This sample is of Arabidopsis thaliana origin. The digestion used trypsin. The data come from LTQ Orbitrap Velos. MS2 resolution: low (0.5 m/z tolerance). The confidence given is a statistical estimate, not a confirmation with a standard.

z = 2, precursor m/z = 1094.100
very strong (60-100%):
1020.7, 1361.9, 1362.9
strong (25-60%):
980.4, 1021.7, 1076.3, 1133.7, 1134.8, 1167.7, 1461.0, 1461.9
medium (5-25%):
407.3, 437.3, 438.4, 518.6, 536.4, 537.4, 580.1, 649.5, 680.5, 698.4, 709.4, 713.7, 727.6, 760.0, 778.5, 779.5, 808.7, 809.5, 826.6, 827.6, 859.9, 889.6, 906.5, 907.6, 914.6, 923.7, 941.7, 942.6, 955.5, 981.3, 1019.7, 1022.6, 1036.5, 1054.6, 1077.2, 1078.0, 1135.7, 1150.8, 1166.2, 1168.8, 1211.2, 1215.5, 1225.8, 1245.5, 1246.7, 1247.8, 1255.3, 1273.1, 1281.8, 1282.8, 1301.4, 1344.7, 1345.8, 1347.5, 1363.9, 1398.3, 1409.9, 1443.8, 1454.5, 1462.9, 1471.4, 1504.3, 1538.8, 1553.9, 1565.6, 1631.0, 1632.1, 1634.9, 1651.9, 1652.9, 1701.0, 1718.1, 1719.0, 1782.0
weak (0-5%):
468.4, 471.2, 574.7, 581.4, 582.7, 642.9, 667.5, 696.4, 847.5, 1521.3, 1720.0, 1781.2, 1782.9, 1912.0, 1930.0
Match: VELQSK[+42.0106]VDLLNQEIEFLK
How sure: 0.90
Modifications: acetylation on K6; Elemental formula: C99H163N23O32; Calculated monoisotopic mass: 2186.1835 Da; Matched intensity: 64%; Cleavages seen: 13 of 17; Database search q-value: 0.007; Source protein: Keratin, type II cytoskeletal 2 epidermal (KRT2, P35908); Location: 297-314; Protein's organism: Homo sapiens
Annotation: 407.3 -> y(3) | 536.4 -> y(4) | 537.4 -> y(4) isotope | 649.5 -> y(5) | 709.4 -> b(6)-18 | 727.6 -> b(6) | 778.5 -> y(6) | 779.5 -> y(6) isotope | 808.7 -> b(7)-18 | 809.5 -> b(7)-17 | 826.6 -> b(7) | 827.6 -> b(7) isotope | 859.9 -> y(14)^2 | 889.6 -> y(7)-17 | 906.5 -> y(7) | 907.6 -> y(7) isotope | 923.7 -> b(8)-18 or y(15)^2 | 941.7 -> b(8) | 980.4 -> y(16)^2 | 1020.7 -> y(8) | 1021.7 -> y(8) isotope | 1036.5 -> b(9)-18 | 1054.6 -> b(9) | 1133.7 -> y(9) | 1134.8 -> y(9) isotope | 1150.8 -> b(10)-17 | 1167.7 -> b(10) | 1168.8 -> b(10) isotope | 1246.7 -> y(10) | 1281.8 -> b(11) | 1282.8 -> b(11) isotope | 1361.9 -> y(11) | 1362.9 -> y(11) isotope | 1409.9 -> b(12) | 1443.8 -> y(12)-17 | 1461.0 -> y(12) | 1538.8 -> b(13) | 1631.0 -> y(13) | 1634.9 -> b(14)-17 | 1651.9 -> b(14) | 1652.9 -> b(14) isotope | 1701.0 -> y(14)-17 | 1718.1 -> y(14) | 1719.0 -> y(14) isotope | 1781.2 -> b(15)